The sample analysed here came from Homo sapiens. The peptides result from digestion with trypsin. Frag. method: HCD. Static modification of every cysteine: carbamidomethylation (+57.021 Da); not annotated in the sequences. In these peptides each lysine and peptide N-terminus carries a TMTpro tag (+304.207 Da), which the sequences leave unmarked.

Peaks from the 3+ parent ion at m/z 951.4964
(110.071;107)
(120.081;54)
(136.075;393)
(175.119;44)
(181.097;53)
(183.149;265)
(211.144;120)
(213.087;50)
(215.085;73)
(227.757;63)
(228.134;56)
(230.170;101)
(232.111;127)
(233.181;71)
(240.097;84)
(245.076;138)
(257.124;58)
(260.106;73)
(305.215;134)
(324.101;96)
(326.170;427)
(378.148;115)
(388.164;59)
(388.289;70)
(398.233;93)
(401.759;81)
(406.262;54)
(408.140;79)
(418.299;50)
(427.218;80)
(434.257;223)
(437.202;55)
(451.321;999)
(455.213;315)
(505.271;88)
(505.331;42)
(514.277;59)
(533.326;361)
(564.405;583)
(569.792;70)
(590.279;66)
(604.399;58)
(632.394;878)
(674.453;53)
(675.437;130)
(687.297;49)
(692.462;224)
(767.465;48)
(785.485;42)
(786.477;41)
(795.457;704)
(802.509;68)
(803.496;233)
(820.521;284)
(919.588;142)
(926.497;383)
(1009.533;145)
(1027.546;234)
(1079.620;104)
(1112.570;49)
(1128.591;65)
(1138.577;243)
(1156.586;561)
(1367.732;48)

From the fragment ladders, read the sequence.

Precursor m/z = 951.4964, charge = 3+, neutral mass = 2851.467 Da.

y series, reading in from the C-terminus, initial value water plus a proton (19.018):
y1 451.321: +432.303 = K(+304.21)
y2 564.405: +113.084 = L/I
y3 692.462: +128.057 = Q
y4 820.521: +128.059 = Q
y5 919.588: +99.067 = V
y6 1079.620: +160.032 = C(+57.02)
Difference between MH+ and the last y ion: 1772.85 = an open gap

From the N-terminus, the b series, with one proton (1.007) as its origin:
b1 434.257: +433.250 = E with the terminal +304.21
b2 533.326: +99.069 = V
b3 632.394: +99.068 = V
b4 795.457: +163.063 = Y
b5 926.497: +131.040 = M
b6 1027.546: +101.049 = T
b7 1156.586: +129.040 = E

The complement of y 1079.620 lies 617.28 from b 1156.586: an open gap

Reading, N- to C-terminus: EVVYMTE<gap 617.28>CVQQLK (unresolved stretches are given as masses). Each L may be isoleucine.

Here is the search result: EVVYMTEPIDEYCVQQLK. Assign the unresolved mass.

PIDEY weighs 617.270, for the gap of 617.28.
The whole peptide comes to 2851.463 Da, against 2851.467 measured.

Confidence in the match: confident
Identified fragments:
y1 451.321
y2 564.405
y3 692.462
y4 820.521
y5 919.588
y6 1079.620
b1 434.257
b2 533.326
b3 632.394
b4 795.457
b5 926.497
b6 1027.546
b7 1156.586
y3-H2O 674.453
y3-NH3 675.437
y4-H2O 802.509
y4-NH3 803.496
b6-H2O 1009.533
b7-H2O 1138.577
a1 406.262
a2 505.331
a3 604.399
a4 767.465
a7 1128.591
int PI-CO 183.149
int PI 211.144
int VQ 228.134
int CV-CO 232.111
int DE 245.076
int QQ 257.124
int CV 260.106
int YC 324.101
int PID 326.170
int CVQ 388.164
int DEY 408.140
int EPID 455.213
imm. Y 136.075
whole tag 305.215